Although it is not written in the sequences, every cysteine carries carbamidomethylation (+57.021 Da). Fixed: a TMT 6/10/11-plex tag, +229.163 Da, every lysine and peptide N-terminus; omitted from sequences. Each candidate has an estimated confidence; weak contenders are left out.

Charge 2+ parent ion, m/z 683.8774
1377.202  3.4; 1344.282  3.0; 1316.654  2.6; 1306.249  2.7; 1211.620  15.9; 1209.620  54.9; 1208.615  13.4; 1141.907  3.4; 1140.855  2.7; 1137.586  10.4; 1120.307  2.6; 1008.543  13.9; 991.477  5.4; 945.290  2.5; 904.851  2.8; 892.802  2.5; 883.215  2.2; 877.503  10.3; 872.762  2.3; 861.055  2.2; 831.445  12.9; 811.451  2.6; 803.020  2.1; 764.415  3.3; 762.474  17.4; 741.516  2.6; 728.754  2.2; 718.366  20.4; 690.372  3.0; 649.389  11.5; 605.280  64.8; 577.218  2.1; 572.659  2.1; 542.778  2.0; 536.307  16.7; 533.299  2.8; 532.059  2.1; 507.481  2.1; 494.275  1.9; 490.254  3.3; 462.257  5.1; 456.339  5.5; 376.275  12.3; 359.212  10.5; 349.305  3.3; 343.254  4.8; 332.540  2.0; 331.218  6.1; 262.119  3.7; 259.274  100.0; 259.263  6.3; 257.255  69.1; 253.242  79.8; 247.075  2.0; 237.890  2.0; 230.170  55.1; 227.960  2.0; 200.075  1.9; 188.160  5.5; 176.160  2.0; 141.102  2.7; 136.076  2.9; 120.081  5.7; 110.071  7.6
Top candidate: EMDILCK [high]
Molecular formula: C53[13C]8H105N11[15N]2O17S2 | Theoretical neutral mass: 1365.7402 Da | Precursor error: +0.0 ppm | Intensity explained: 37% | Cleavages seen: 6 of 6 | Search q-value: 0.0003 | Protein match: dihydropyrimidinase (MGAL_10B083983, A0A8B6H9E3) | Position in protein: 195-201 | Organism: Mytilus galloprovincialis | Measured neutral mass: 1365.740 Da | Residues whose order the peaks leave open: none
Peak identities:
  376.275 y1
  536.307 y2
  649.389 y3
  762.474 y4
  877.503 y5
  1008.543 y6
  359.212 b1
  490.254 b2
  605.280 b3
  718.366 b4
  831.445 b5
  991.477 b6
  331.218 a1
  462.257 a2
  690.372 a4
  230.170 tag ion

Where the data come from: Sample species: Mytilus galloprovincialis. Protease: trypsin. Note that the instrument was LTQ Orbitrap Elite.